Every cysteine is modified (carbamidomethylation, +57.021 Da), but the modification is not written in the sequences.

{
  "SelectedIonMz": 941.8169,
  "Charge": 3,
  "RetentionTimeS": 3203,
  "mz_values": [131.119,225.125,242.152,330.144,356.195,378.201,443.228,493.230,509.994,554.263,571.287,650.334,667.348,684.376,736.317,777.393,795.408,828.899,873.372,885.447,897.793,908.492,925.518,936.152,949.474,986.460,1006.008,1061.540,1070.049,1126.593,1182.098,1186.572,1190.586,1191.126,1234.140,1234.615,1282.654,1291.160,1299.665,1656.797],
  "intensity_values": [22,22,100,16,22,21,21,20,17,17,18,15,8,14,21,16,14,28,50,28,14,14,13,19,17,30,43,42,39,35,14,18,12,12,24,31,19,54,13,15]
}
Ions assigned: y4+ at 378.201, y5+ +D at 493.230, y7+ +QD at 736.317, y8+ +H at 873.372, y9+ +L at 986.460, y11+ +SI at 1186.572, y12+ +L at 1299.665, y12++ at 650.334, y15+ +NQD at 1656.797, y15++ at 828.899, y16++ +L at 885.447, y17++ +Q at 949.474, y18++ +L at 1006.008, y19++ +Q at 1070.049, y20++ +L at 1126.593, y22++ +SQ at 1234.140, y23++ +N at 1291.160, b2+ +IQ at 242.152, b3+ +N at 356.195, b4+ +S at 443.228, b5+ +Q at 571.287, b6+ +L at 684.376, b8+ +QL at 925.518, y19-NH3++ at 1061.540, y21-NH3++ at 1182.098, y23-NH3++ at 1282.654, b2-NH3+ at 225.125, b5-NH3+ at 554.263, b6-NH3+ at 667.348, b7-NH3+ at 795.408, b8-NH3+ at 908.492, QNS internal at 330.144
Putative IDs:
1. IQNSQLQLQLNQDLSILHQDDGSSK isolated at M+1	90%
Modified residues: none; Formula: C118H196N36O44; Protein: Homeobox protein PKNOX1 (PKNOX1, P55347); Protein positions: 236-260; Organism: Homo sapiens; Precursor neutral mass: 2822.429 Da (M+1 peak)

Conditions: The material is from Homo sapiens. The protease here was trypsin. The technique used to fragment the peptides was HCD.